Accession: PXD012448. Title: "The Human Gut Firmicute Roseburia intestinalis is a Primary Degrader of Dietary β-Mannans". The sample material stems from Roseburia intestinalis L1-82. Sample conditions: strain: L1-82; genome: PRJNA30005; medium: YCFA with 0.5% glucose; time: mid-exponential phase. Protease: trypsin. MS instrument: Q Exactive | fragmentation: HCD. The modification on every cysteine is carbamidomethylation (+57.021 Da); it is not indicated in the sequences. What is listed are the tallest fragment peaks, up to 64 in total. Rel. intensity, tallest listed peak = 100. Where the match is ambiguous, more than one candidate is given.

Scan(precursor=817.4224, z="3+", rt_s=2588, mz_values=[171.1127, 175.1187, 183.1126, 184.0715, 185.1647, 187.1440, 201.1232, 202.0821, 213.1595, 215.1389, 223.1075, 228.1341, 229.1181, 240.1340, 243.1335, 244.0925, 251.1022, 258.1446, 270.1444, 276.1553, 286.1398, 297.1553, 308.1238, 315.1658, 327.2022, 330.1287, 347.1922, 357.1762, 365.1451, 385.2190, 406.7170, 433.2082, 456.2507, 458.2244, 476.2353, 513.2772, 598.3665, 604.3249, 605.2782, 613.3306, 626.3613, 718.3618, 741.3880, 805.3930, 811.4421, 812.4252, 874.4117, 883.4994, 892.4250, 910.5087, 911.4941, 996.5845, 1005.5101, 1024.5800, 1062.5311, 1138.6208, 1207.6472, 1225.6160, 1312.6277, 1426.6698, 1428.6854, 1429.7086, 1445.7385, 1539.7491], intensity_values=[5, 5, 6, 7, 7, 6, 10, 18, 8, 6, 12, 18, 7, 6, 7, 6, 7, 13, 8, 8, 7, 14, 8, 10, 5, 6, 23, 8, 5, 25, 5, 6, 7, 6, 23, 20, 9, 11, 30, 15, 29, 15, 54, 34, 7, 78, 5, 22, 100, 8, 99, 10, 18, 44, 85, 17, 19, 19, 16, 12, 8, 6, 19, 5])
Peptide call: RIDQIN(+0.98)AVLNSYGISSIEEAEK
Estimated confidence: confident
Modifications: deamidation on N6 | Calculated mass: 2449.2336 Da | Precursor mass error: +4.8 ppm | Share of listed intensity explained: 95% | Bond coverage: 18 of 21 | From protein: GGGtGRT protein (RIL182_01792, C7GFG3) | Residues the ladder does not order: R1-D3, E21-K22
Fragment annotation:
y2	276.1553
y3	347.1922
y4	476.2353
y5	605.2782
y6	718.3618
y7	805.3930
y8	892.4250
y9	1005.5101
y10	1062.5311
y12	1312.6277
y13	1426.6698
y14	1539.7491
b3	385.2190
b4	513.2772
b5	626.3613
b6	741.3880
b7	812.4252
b7^2+	406.7170
b8	911.4941
b8^2+	456.2507
b9	1024.5800
b10	1138.6208
b11^2+	613.3306
b13	1445.7385
y2-H2O	258.1446
y4-H2O	458.2244
y8-H2O	874.4117
b11-H2O	1207.6472
b11-H2O^2+	604.3249
a5	598.3665
a8	883.4994
a9	996.5845
prec^2+	1225.6160
int(AV)	171.1127
int(IS-H2O)	183.1126
int(NS-H2O)	184.0715
int(VL-CO)	185.1647
int(IS)	201.1232
int(NS)	202.0821
int(VL)	213.1595
int(IE-CO)	215.1389
int(SY-CO)	223.1075
int(LN)	228.1341
int(ID)	229.1181
int(IE)	243.1335
int(DQ)	244.0925
int(SY)	251.1022
int(N(+0.98)AV)	286.1398
int(LNS-H2O)	297.1553
int(SYG)	308.1238
int(LNS)	315.1658
int(VLN)	327.2022
int(EEA)	330.1287
int(IDQ)	357.1762
int(NSY)	365.1451